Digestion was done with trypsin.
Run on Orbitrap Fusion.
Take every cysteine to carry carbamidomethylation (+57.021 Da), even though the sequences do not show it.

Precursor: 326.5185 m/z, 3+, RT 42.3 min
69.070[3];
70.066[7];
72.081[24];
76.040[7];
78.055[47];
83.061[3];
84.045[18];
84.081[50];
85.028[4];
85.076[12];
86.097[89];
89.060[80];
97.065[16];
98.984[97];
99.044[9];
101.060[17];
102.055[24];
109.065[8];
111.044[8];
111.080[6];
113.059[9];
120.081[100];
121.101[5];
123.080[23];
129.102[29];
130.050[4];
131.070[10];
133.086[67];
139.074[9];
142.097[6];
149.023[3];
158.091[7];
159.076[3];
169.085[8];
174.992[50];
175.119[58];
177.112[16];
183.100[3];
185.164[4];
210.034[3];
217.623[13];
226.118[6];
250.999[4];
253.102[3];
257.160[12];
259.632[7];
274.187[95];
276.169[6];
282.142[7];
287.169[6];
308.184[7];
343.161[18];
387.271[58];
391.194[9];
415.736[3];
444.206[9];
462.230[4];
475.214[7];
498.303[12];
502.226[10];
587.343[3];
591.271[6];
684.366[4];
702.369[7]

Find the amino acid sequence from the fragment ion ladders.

The precursor ion (m/z 326.5185, charge 3+) has a neutral mass of 976.534 Da.

y ions: C-terminus first, starting mass water plus a proton (19.018):
y1 175.119: +156.101 = R
y2 274.187: +99.068 = V
y3 387.271: +113.084 = L/I
y5 587.343: +200.072 = maybe A + E; order not shown
y6 702.369: +115.026 = D
Final y -> MH+: 275.17 = maybe F + K; order not shown

b series (read from the N-terminus; start 1.007, a proton):
b2 276.169: +275.162 = maybe F + K; order not shown
b3 391.194: +115.025 = D
b4 462.230: +71.036 = A
b5 591.271: +129.041 = E
Beyond the last b ion, up to the whole peptide (MH+, less water): 368.26 = an unread stretch

Together the steps give [gap 275.162]DAELVR, with each open stretch written as its mass. L stands for leucine or isoleucine, which have the same mass.

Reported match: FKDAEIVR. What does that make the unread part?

FK weighs 275.163, for the gap of 275.162.
The whole peptide comes to 976.534 Da, against 976.534 measured.

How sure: secure, 99%
Matched peaks: imm(V) at 72.08, imm(E-H2O) at 84.05, imm(K-NH3) at 84.08, imm(L/I) at 86.10, imm(E) at 102.06, imm(F) at 120.08, y(1)-NH3 at 158.09, y(1) at 175.12, y(2)-NH3 at 257.16, y(2) at 274.19, b(2) at 276.17, y(3) at 387.27, b(3) at 391.19, y(7)^2+ at 415.74, int KDAE at 444.21, b(4) at 462.23, y(4)-H2O at 498.30, y(5) at 587.34, b(5) at 591.27, y(6)-H2O at 684.37, y(6) at 702.37